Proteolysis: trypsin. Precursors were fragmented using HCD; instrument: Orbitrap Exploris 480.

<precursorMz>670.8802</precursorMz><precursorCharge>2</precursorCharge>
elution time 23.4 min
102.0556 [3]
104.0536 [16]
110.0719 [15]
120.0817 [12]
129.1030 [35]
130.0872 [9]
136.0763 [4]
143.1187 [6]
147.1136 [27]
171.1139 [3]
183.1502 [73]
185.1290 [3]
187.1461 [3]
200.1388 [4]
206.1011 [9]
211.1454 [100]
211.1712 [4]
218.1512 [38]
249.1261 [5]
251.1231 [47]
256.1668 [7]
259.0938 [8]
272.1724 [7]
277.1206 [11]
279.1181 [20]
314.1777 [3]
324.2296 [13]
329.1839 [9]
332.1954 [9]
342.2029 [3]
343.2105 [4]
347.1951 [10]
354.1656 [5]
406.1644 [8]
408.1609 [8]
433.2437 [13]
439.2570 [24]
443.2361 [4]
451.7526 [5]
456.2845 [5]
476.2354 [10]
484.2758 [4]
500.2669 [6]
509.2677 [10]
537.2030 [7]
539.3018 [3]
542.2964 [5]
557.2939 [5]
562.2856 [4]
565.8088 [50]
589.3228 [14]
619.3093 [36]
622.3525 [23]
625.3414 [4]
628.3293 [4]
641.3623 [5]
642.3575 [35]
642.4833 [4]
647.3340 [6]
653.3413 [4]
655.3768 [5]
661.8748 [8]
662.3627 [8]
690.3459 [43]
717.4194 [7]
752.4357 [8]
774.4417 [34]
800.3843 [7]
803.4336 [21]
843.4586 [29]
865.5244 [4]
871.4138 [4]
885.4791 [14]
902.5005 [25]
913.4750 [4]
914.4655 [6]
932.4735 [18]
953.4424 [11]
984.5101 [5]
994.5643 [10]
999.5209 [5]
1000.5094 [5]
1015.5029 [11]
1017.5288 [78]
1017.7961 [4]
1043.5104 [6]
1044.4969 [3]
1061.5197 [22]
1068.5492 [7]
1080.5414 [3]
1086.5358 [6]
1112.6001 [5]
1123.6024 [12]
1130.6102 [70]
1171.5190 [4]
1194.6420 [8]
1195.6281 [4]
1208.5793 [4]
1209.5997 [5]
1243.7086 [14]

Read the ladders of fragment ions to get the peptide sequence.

Converting the precursor at m/z 670.8802 (2+) to neutral mass gives 1339.746 Da.

y ions read from the C-terminal end; the starting point is water plus a proton (19.018):
y1 147.1136: +128.0958 = K
y2 218.1512: +71.0376 = A
y3 347.1951: +129.0439 = E
y4 476.2354: +129.0403 = E
y5 589.3228: +113.0874 = L/I
y6 717.4194: +128.0966 = K
y7 774.4417: +57.0223 = G
y8 902.5005: +128.0588 = Q
y9 1017.5288: +115.0283 = D
y10 1130.6102: +113.0814 = L/I
Last y ion to MH+: 210.14 = a mass that would fit L/I + P

b fragments, read from the N-terminus, starting with one proton (1.007):
b2 211.1454: +210.1381 = a mass that would fit L/I + P
b3 324.2296: +113.0842 = L/I
b4 439.2570: +115.0274 = D
b 752.4357: +313.1787 = an unread stretch
b 865.5244: +113.0887 = L/I
b 994.5643: +129.0399 = E
b 1123.6024: +129.0381 = E
b 1194.6420: +71.0396 = A
What remains between the final b ion and the whole peptide (MH+, less water)? 128.10 = K

That gives <210.1381>LDQGKLEEAK; these steps do not settle the rest. Read L as L or I.

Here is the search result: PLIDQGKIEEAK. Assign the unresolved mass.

The gap of 210.1381 is PL, calculated 210.137.
The peptide's calculated mass is 1339.735 Da.

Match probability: 99%
Fragment annotation:
| m/z | ion |
|---|---|
| 211.15 | b(2) |
| 1017.53 | y(9) |
| 183.15 | a(2) |
| 1130.61 | y(10) |
| 565.81 | y(10)^2+ |
| 218.15 | y(2) |
| 129.10 | y(1)-H2O |
| 774.44 | y(7) |
| 147.11 | y(1) |
| 902.50 | y(8) |
| 439.26 | b(4) |
| 622.35 | y(11)^2+ |
| 885.48 | y(8)-NH3 |
| 589.32 | y(5) |
| 324.23 | b(3) |
| 1123.60 | b(10) |
| 476.24 | y(4) |
| 509.27 | y(9)^2+ |
| 994.56 | b(9) |
| 347.20 | y(3) |
| 130.09 | y(1)-NH3 |
| 329.18 | y(3)-H2O |
| 752.44 | b(7) |
| 662.36 | precursor-NH3^2+ |
| 661.87 | precursor-H2O^2+ |
| 1194.64 | b(11) |
| 259.09 | internal EE |
| 717.42 | y(6) |
| 500.27 | y(9)-H2O^2+ |
| 999.52 | y(9)-H2O |
| 557.29 | y(10)-NH3^2+ |
| 451.75 | y(8)^2+ |
| 1000.51 | y(9)-NH3 |
| 1112.60 | y(10)-H2O |
| 865.52 | b(8) |
| 200.14 | y(2)-H2O |
| 443.24 | y(8)-NH3^2+ |
| 102.06 | Imm-E |
| 342.20 | internal LID |